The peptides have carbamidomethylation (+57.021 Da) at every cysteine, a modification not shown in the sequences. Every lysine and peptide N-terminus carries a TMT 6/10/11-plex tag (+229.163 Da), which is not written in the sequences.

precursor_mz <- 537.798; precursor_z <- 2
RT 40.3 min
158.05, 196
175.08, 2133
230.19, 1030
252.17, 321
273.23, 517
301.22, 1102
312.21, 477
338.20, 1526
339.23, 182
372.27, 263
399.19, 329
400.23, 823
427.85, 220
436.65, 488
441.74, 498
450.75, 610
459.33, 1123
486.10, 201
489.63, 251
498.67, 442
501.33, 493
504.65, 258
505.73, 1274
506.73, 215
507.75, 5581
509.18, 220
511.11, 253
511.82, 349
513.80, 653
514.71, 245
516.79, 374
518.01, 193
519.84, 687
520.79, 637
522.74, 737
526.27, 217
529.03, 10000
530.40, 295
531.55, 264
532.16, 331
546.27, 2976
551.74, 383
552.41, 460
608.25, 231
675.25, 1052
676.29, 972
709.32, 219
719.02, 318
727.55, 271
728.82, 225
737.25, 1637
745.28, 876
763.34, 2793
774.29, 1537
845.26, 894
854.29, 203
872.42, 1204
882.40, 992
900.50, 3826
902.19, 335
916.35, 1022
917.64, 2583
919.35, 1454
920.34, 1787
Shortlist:
* AVEFSHR	near certain
Modified residues: only the fixed ones
Elemental formula: C45[13C]4H76N13[15N]O13
Calculated mass: 1073.5821 Da
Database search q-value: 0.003
Protein: rRNA 2'-O-methyltransferase fibrillarin (PAPYR_3237, A0ABQ8UQ75)
Organism: Paratrimastix pyriformis
Specificity: one end was not made by the enzyme
Residues the ladder does not order: none
Assigned peaks: {"175.08": "y1 +R", "312.21": "y2 +H", "399.19": "y3 +S", "546.27": "y4 +F", "675.25": "y5 +E", "338.20": "y5++", "774.29": "y6 +V", "301.22": "b1 +A", "400.23": "b2 +V", "763.34": "b5 +EFS", "900.50": "b6 +H", "158.05": "y1-NH3", "745.28": "b5-H2O", "882.40": "b6-H2O", "273.23": "a1", "372.27": "a2", "501.33": "a3", "872.42": "a6", "529.03": "parent-H2O++"}

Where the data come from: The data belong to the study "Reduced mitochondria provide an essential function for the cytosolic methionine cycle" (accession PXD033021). The sample under study is from Paratrimastix pyriformis. The sample: material: cells; tmt channels: differential centrifugation subcellular fractions (LOPIT). Peptides were generated by digestion with trypsin. Spectra were acquired by CID fragmentation; the instrument was Orbitrap Fusion. The fragment scans are low resolution (about ±0.5 m/z).